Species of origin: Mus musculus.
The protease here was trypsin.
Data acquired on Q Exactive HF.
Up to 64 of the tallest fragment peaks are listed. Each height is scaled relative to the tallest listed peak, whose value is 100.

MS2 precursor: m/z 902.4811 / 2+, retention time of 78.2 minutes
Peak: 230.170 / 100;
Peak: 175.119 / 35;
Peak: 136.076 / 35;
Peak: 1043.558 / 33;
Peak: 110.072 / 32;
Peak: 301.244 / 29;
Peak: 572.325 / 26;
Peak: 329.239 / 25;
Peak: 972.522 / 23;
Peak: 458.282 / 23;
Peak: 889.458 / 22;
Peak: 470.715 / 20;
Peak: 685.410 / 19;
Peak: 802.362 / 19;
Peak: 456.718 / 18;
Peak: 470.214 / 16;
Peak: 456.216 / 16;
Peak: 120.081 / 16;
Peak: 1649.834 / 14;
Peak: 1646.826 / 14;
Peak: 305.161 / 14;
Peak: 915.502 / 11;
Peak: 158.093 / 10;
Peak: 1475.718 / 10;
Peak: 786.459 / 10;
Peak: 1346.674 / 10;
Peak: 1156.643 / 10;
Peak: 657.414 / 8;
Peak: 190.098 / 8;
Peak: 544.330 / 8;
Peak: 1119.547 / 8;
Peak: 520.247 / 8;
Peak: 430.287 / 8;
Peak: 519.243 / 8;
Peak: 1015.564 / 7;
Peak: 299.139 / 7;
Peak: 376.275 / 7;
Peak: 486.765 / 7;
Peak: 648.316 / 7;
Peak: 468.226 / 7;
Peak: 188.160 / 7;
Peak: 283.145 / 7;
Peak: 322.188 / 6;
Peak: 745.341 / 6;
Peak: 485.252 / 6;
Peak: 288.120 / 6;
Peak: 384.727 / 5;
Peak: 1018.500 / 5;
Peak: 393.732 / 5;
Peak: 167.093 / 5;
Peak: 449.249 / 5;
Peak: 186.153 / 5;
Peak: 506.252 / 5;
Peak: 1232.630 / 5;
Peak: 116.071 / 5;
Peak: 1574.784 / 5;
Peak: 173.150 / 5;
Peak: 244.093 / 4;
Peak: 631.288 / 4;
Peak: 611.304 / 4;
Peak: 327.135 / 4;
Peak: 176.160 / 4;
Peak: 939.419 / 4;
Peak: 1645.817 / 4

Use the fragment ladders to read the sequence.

For precursor m/z 902.4811 and charge 2+: neutral mass 1802.948 Da.

y series, C-terminal end first, starting from the mass of water plus a proton (19.018):
y1 175.119: +156.101 = R
y2 322.188: +147.069 = F
y3 485.252: +163.064 = Y
y4 648.316: +163.064 = Y
y ion 889.458: +241.142 = perhaps L/I + Q (order unknown)
y ion 1018.500: +129.042 = E
y ion 1119.547: +101.047 = T
y ion 1232.630: +113.083 = L/I
y ion 1346.674: +114.044 = N
y ion 1475.718: +129.044 = E
What is left from the last y ion to MH+: 328.24 = V with the terminal +229.16

b series, N-terminal end first, starting from the mass of a proton (1.007):
b1 329.239: +328.232 = V with the terminal +229.16
b2 458.282: +129.043 = E
b3 572.325: +114.043 = N
b4 685.410: +113.085 = L/I
b5 786.459: +101.049 = T
b6 915.502: +129.043 = E
b7 972.522: +57.020 = G
b8 1043.558: +71.036 = A
b9 1156.643: +113.085 = L/I

With a calculated mass of 1802.941 Da, (tmt)-VENLTEGAIYYFR is the matched peptide. Caveat: nothing in these steps tells L from I.

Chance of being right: 99%
Labelled peaks: 175.119 y1 | 322.188 y2 | 485.252 y3 | 648.316 y4 | 889.458 y7 | 1018.500 y8 | 1119.547 y9 | 1232.630 y10 | 1346.674 y11 | 1475.718 y12 | 329.239 b1 | 458.282 b2 | 572.325 b3 | 685.410 b4 | 786.459 b5 | 915.502 b6 | 972.522 b7 | 1043.558 b8 | 1156.643 b9 | 158.093 y1-NH3 | 305.161 y2-NH3 | 468.226 y3-NH3 | 631.288 y4-NH3 | 301.244 a1 | 430.287 a2 | 544.330 a3 | 657.414 a4 | 1015.564 a8 | 244.093 int(EN) | 288.120 int(TEG) | 299.139 int(YY-CO) | 327.135 int(YY) | 120.081 imm. F | 136.076 imm. Y | 230.170 cleaved tag